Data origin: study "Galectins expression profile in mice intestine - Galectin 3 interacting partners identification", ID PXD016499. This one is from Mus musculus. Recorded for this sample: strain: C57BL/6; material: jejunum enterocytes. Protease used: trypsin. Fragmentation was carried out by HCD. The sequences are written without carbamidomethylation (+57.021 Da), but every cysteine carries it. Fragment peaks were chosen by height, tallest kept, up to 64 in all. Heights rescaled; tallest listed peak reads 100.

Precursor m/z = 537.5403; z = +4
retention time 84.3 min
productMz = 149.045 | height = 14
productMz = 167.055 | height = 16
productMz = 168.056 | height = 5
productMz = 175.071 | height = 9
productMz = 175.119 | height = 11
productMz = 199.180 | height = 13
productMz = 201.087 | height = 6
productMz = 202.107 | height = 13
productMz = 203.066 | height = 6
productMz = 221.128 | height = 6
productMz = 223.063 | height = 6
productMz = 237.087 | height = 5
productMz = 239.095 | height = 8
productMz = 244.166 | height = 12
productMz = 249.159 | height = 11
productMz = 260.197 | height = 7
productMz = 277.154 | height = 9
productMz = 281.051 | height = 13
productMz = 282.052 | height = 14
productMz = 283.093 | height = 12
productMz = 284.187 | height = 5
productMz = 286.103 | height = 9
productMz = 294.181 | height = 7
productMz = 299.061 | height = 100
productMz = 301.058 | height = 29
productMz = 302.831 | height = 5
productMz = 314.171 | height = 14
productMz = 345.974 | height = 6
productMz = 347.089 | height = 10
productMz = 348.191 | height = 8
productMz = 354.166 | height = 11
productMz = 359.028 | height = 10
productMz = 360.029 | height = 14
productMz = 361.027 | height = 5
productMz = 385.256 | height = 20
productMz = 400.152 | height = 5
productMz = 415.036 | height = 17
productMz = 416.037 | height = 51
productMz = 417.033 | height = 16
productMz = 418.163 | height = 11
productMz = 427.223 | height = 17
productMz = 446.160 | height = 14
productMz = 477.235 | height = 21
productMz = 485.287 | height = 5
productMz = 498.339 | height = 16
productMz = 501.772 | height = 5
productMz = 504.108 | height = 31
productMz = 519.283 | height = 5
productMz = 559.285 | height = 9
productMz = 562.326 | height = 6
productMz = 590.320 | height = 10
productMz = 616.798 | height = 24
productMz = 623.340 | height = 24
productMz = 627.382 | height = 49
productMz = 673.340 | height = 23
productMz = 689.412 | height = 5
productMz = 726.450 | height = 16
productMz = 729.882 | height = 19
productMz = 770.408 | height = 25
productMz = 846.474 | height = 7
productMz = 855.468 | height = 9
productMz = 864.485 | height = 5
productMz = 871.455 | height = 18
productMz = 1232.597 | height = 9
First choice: YLAEIVLIDDFSNKEHLK
Probability: 0.99
Modifications: none
Mass error: +0.5 ppm
Explained intensity: 23%
Labelled peaks:
a2	249.159
y2	260.197
b2	277.154
internal LAE	314.171
b3	348.191
b4	477.235
y8^2	501.772
y9^2	559.285
a5	562.326
b5	590.320
y10^2	616.798
y11^2	673.340
y12^2	729.882
y13-18^2	770.408
y7	855.468
y10	1232.597